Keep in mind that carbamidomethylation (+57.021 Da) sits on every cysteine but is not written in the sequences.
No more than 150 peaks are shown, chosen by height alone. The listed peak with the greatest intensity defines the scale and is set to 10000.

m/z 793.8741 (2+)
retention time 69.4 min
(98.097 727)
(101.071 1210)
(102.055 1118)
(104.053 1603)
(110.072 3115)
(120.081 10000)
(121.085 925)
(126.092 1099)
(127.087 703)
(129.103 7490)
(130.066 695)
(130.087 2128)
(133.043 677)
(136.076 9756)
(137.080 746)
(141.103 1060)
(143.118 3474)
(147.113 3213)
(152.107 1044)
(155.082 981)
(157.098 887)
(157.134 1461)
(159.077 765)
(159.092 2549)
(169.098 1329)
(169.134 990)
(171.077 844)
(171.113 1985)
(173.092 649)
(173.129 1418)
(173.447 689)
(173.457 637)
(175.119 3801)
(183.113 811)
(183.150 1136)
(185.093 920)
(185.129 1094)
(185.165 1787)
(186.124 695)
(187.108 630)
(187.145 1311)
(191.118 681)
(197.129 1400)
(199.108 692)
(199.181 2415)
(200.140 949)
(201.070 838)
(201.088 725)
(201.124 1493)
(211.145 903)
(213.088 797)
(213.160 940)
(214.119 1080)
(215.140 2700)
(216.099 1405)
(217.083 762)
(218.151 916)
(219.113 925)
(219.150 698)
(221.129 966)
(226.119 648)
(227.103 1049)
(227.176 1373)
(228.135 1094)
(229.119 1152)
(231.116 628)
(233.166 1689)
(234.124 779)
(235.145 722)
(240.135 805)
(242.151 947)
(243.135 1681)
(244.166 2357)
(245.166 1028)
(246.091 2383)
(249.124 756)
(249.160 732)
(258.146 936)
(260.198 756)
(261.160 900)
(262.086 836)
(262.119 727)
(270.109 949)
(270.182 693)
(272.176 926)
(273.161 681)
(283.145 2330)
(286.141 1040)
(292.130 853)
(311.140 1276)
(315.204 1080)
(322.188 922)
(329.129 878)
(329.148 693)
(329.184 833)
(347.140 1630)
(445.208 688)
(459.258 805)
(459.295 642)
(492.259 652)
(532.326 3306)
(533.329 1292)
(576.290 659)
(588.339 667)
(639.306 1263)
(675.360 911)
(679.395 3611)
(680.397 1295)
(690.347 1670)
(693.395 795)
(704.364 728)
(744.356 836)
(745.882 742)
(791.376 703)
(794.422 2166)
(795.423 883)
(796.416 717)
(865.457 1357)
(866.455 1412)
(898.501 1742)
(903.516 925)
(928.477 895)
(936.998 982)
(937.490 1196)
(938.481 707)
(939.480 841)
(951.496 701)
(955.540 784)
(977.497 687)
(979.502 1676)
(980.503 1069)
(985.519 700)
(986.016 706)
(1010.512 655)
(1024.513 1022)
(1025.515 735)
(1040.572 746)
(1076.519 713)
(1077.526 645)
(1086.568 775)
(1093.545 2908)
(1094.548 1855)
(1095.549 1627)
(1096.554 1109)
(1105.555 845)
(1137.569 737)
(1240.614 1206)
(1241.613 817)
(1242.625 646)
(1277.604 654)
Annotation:
ion	m/z
imm(M)	104.053
imm(F)	120.081
imm(F) isotope	121.085
y1	175.119
b2	246.091
y2	322.188
b3-H2O	329.129
b3	347.140
y4	532.326
y4 isotope	533.329
y5	679.395
y5 isotope	680.397
y7	865.457
y7 isotope	866.455
y8	979.502
y8 isotope	980.503
y9-NH3	1076.519
y9-NH3 isotope	1077.526
y9	1093.545
y9 isotope	1094.548
y9 2nd isotope	1095.549
y9 3rd isotope	1096.554
y10	1240.614
y10 isotope	1241.613
y10 2nd isotope	1242.625
Proposed peptides:
  MNTFNNADFPLFR: 99%
PTMs: none
Formula: C72H103N19O20S
Calculated monoisotopic mass: 1585.7347 Da
Precursor error: -0.7 ppm
Neutral mass: 1585.734 Da

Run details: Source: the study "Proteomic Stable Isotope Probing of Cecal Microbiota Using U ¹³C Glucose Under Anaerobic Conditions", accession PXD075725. Enzyme: trypsin. Peptides were fragmented with HCD and the spectra were recorded on Orbitrap Fusion Lumos.